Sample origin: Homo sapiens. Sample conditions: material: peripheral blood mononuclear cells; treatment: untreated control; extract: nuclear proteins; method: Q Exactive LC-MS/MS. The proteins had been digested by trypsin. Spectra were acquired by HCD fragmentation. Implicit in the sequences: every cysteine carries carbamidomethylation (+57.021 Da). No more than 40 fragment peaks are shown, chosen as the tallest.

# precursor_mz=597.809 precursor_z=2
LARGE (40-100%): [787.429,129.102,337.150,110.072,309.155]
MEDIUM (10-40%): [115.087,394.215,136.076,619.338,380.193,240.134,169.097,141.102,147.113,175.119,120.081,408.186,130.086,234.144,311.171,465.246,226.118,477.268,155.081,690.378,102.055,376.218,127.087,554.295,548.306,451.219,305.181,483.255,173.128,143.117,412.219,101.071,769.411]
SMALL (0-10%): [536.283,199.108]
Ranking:
  [Gln->pyro-Glu]-QAGPAPAAATAASK (99%)
PTMs: cyclisation to pyroglutamate on the N-terminus; Elemental formula: C51H83N15O18; Theoretical neutral mass: 1193.6041 Da; Measured neutral mass: 1193.603 Da; Order not fixed by the main ion series: Q1-P4
Peak annotations: Imm-Q 101.071 | y(1)-H2O 129.102 | y(1)-NH3 130.086 | int. PA-CO 141.102 | y(1) 147.113 | a(2) 155.081 | int. PA 169.097 | int. AGP 226.118 | y(2) 234.144 | int. APA 240.134 | y(3) 305.181 | a(4) 309.155 | int. APAA 311.171 | b(4) 337.150 | y(4) 376.218 | a(5) 380.193 | y(9)^2 394.215 | b(5) 408.186 | int. PAAAT 412.219 | y(5) 477.268 | int. PAAATA 483.255 | y(6) 548.306 | y(7) 619.338 | y(8) 690.378 | y(9)-H2O 769.411 | y(9) 787.429